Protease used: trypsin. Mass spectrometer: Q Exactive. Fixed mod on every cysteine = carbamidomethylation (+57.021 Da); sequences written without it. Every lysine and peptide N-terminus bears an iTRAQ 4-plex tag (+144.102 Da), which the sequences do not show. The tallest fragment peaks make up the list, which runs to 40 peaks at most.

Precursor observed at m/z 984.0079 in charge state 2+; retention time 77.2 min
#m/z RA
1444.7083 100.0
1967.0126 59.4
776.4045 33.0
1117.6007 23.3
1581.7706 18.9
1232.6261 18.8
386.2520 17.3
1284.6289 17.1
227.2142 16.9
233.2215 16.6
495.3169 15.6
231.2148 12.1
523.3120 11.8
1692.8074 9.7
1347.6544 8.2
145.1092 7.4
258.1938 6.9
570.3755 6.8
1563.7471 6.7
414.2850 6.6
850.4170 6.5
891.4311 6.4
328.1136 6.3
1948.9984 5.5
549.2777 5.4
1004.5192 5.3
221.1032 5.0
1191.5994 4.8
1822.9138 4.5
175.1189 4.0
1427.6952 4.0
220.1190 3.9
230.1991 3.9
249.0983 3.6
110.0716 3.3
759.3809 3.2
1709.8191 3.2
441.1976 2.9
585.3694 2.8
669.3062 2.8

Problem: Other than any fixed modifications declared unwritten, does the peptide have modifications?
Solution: No reportable modification.

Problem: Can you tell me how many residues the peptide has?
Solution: Its length is 15 residues.

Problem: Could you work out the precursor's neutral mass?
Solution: First m/z − 1.00728, then × 2: 1966.001 Da.

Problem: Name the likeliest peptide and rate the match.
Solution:
#1 IQHPDDLLDQVWTSR: 99%

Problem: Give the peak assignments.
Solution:
175.1189 y1
549.2777 y4
776.4045 y6
891.4311 y7
1004.5192 y8
1117.6007 y9
1232.6261 y10
1347.6544 y11
1444.7083 y12
1581.7706 y13
1709.8191 y14
258.1938 b1
386.2520 b2
523.3120 b3
850.4170 b6
759.3809 y6-NH3
1563.7471 y13-H2O
1692.8074 y14-NH3
230.1991 a1
495.3169 a3
1967.0126 precursor
328.1136 int. PDD
441.1976 int. PDDL
669.3062 int. PDDLLD
110.0716 H immonium
145.1092 tag ion

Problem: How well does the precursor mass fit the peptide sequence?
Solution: Expected m/z 984.0088; deviation -0.9 ppm.

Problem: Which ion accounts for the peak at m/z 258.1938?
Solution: The signal at m/z 258.1938 corresponds to b1, namely the first residue (I), charge 1+.

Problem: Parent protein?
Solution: X-Pro aminopeptidase (ESCNG_240003, A0AB74ESZ5), residues 170 to 184 (not unique: other genes encoding it, 3).